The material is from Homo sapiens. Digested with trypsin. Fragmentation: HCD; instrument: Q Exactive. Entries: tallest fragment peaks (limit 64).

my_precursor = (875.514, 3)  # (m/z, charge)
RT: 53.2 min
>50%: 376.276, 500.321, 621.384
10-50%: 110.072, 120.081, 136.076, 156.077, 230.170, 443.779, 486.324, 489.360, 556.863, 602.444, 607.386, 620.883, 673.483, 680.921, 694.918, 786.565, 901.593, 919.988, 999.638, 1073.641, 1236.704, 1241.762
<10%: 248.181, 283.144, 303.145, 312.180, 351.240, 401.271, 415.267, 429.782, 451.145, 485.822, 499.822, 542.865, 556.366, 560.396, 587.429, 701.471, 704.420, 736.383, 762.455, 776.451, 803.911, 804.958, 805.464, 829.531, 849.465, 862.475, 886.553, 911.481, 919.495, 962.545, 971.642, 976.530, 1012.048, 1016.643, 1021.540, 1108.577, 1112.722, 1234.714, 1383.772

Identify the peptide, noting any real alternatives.
[TMT6plex]-K[TMT6plex]NQGILEFYGDDIALLK[TMT6plex]
How sure: confident, 99%

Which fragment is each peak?
b7^2 621.384, y1 376.276, b5^2 500.321, y4 673.483, y2 489.360, b6^2 556.863, whole tag 230.170, b12^2 919.988, b4^2 443.779, b8^2 694.918, y3 602.444, y8 1073.641, y5 786.565, imm F 120.081, imm Y 136.076, y6 901.593, b5 999.638, y9 1236.704, b7 1241.762, b4 886.553, b9^2 776.451, b3^2 415.267, b11^2 862.475, int YGDD 451.145, a5 971.642, b6 1112.722, b1 587.429, b13^2 976.530, y10 1383.772, b14^2 1012.048, b10^2 iso1 805.464, b10^2 804.958, b3 829.531, b12-NH3^2 911.481, b2 701.471, b2^2 351.240

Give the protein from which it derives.
Complement C2 (C2, P06681), residues 550 to 566.

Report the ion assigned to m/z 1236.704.
The peak at m/z 1236.704 belongs to y9, i.e. the last 9 residues (YGDDIALLK), charge 1+.

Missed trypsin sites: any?
missed=1; after K1.

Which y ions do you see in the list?
y1, y2, y3, y4, y5, y6, y8, y9 and y10.